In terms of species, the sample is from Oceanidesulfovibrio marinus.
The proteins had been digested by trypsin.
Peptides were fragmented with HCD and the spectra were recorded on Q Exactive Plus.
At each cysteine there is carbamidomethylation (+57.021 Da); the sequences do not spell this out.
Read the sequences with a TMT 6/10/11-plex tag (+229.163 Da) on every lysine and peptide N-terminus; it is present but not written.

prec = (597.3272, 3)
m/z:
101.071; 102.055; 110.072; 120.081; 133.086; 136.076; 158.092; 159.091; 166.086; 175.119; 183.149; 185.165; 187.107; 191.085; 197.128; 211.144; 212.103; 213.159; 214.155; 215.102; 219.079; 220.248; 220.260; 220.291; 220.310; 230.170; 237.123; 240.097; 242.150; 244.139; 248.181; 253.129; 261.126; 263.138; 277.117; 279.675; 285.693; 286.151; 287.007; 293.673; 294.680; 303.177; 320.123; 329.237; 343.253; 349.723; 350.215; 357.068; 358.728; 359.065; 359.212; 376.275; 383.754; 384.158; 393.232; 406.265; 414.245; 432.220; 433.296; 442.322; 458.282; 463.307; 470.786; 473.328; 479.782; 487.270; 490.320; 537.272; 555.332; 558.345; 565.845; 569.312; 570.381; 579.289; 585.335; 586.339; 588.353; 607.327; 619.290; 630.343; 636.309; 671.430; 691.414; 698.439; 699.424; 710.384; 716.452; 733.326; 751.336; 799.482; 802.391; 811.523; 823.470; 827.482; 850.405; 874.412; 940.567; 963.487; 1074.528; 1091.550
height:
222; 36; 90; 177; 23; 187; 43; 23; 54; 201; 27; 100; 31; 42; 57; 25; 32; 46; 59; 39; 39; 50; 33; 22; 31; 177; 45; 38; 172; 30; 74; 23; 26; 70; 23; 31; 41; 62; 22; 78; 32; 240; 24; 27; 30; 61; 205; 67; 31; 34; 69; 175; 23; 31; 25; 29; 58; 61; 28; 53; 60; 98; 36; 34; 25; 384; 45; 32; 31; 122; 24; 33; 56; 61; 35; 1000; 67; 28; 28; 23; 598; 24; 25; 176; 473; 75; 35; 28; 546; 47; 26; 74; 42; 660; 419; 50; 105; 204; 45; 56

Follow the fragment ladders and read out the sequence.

Charge 3+ and m/z 597.3272 put the neutral mass of the precursor at 1788.960 Da.

Starting from water plus a proton (19.018), the y series reads from the C-terminus:
y1 175.119: +156.101 = R
y2 303.177: +128.058 = Q
y3 432.220: +129.043 = E
y4 579.289: +147.069 = F
y5 636.309: +57.020 = G
y6 751.336: +115.027 = D
y7 850.405: +99.069 = V
y8 963.487: +113.082 = L/I
y9 1091.550: +128.063 = Q
Subtracting the last y ion from MH+: 698.42 = a gap that this step does not resolve

Here is the b series, read from the N-terminus and starting from a proton (1.007):
b1 359.212: +358.205 = E with the terminal +229.16
b2 487.270: +128.058 = Q
b3 586.339: +99.069 = V
b4 699.424: +113.085 = L/I
b5 827.482: +128.058 = Q
b6 940.567: +113.085 = L/I

Peptide matched to the spectrum: EQVLQIVDGFEQR, computed mass 1788.957 Da. Telling L from I takes more than these masses.

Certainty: 0.99
Peaks accounted for:
- y1, 175.119
- y2, 303.177
- y3, 432.220
- y4, 579.289
- y5, 636.309
- y6, 751.336
- y7, 850.405
- y8, 963.487
- y9, 1091.550
- b1, 359.212
- b2, 487.270
- b3, 586.339
- b4, 699.424
- b5, 827.482
- b6, 940.567
- y1-NH3, 158.092
- y2-NH3, 286.151
- y6-H2O, 733.326
- y9-NH3, 1074.528
- y9-H2O 2+, 537.272
- b3-NH3, 569.312
- a3, 558.345
- a4, 671.430
- a5, 799.482
- int VL-CO, 185.165
- int VD-CO, 187.107
- int VL, 213.159
- int LQ-CO, 214.155
- int VD, 215.102
- int LQ, 242.150
- int FE, 277.117
- int DGF, 320.123
- imm. Q, 101.071
- imm. E, 102.055
- imm. F, 120.081
- whole tag, 230.170